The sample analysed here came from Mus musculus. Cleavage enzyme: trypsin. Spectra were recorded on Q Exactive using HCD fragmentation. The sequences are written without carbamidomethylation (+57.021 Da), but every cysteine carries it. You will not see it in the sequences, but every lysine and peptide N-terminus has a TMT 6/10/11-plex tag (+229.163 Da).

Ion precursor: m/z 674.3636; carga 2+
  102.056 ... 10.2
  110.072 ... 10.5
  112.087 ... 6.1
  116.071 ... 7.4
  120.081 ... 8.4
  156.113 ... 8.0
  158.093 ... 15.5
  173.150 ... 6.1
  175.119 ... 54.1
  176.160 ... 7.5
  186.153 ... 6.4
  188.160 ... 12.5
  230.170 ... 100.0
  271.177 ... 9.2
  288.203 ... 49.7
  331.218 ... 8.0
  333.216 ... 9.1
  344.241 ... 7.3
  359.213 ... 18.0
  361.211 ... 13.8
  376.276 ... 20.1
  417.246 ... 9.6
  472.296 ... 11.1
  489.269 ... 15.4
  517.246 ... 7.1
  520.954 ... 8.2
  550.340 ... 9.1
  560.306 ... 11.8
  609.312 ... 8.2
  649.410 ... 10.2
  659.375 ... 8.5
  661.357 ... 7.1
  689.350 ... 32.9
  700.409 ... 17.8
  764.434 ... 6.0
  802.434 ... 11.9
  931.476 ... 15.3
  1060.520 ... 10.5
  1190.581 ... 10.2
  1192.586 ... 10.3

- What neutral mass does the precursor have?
  1346.713 Da, the result of (m/z minus 1.00728) times 2.

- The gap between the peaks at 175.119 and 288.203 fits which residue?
  That is a gap of 113.084, so it matches leucine or isoleucine (L/I) (residue mass 113.084).

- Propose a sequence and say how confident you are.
  MQAEIEELR
Est. probability: 99%

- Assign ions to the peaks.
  [(175.119, "y1"), (288.203, "y2"), (417.246, "y3"), (659.375, "y5"), (361.211, "b1"), (489.269, "b2"), (560.306, "b3"), (689.350, "b4"), (802.434, "b5"), (931.476, "b6"), (1060.520, "b7"), (158.093, "y1-17"), (271.177, "y2-17"), (333.216, "a1"), (661.357, "a4"), (102.056, "immonium E"), (112.087, "immonium R-17"), (230.170, "intact tag")]

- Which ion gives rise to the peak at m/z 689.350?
  At m/z 689.350 the ion is b4, which denotes the first 4 residues (MQAE), charge 1+.

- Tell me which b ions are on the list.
  b1, b2, b3, b4, b5, b6 and b7.

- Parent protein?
  Myosin-4 (Myh4, Q5SX39), residues 1685 to 1693.

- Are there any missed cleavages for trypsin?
  No, none.